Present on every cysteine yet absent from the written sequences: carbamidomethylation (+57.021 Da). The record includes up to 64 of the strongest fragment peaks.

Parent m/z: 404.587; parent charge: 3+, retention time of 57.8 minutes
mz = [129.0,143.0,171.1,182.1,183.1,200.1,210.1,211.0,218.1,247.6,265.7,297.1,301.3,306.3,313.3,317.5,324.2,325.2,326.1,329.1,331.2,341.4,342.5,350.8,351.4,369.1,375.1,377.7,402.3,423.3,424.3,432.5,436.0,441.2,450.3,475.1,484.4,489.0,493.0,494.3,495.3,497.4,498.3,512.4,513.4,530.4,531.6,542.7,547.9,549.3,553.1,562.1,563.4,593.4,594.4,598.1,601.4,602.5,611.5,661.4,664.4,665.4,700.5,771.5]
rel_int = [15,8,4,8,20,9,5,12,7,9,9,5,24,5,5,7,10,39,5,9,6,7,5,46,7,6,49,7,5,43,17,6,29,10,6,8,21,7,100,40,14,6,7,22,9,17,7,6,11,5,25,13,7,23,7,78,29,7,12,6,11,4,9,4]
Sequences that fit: {"QVNVAVAKALKA": "99%"}
Matched intensity: 65%
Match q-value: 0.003
Precursor neutral mass: 1210.739 Da
Peaks accounted for: 200.1: a2 or y2-H2O; 210.1: b2-H2O; 218.1: y2; 265.7: y5(2+); 301.3: y6(2+); 306.3: b6(2+); 313.3: y3-H2O; 324.2: b3-H2O; 325.2: b3-NH3; 329.1: y10(3+); 331.2: y3; 350.8: y7(2+); 375.1: b11(3+); 402.3: y4; 423.3: b4-H2O; 436.0: y9(2+); 441.2: b4; 493.0: y10(2+); 494.3: b5-H2O; 512.4: b5 or y5-H2O; 530.4: y5; 531.6: y5 M+1; 553.1: b11-H2O(2+); 562.1: b11(2+); 593.4: b6-H2O; 594.4: b6-H2O M+1; 601.4: y6; 602.5: y6 M+1; 611.5: b6; 664.4: b7-H2O; 665.4: b7-H2O M+1; 700.5: y7; 771.5: y8

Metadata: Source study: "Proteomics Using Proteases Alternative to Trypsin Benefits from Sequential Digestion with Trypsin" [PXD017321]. Species: Schizosaccharomyces pombe OY26. The sample: strain: oy26; material: whole cell lysate; extract: in-gel digest with GluC. Digestion: Glu-C. Which instrument and fragmentation? LTQ Orbitrap Elite and CID. Low-resolution MS/MS; allow 0.5 m/z on fragment masses.